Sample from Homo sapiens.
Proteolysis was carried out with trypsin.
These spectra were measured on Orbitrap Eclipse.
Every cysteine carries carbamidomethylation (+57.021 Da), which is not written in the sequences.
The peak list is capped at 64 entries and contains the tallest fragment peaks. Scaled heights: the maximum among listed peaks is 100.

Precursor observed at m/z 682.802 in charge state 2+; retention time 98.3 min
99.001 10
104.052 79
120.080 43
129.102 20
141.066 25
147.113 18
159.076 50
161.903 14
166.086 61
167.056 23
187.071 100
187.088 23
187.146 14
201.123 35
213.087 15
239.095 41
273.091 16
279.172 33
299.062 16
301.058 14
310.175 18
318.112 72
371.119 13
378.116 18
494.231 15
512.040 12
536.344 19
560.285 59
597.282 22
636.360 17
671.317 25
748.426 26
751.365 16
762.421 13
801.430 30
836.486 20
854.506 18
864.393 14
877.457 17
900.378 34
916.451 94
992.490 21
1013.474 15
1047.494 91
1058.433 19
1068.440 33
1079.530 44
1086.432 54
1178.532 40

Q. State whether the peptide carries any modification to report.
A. Nope.

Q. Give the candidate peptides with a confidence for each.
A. GEMMDLQHGSLF
ID confidence: 0.99

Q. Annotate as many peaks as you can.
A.
mz,ion
187.071,b(2)
916.451,y(8)
1047.494,y(9)
104.052,immonium M
318.112,b(3)
166.086,y(1)
560.285,y(5)
1086.432,b(10)
159.076,a(2)
120.080,immonium F
1178.532,y(10)
201.123,int(SL)
279.172,y(2)
801.430,y(7)
671.317,y(6)-NH3
1058.433,a(10)
378.116,int(MMD)

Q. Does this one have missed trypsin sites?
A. There are none.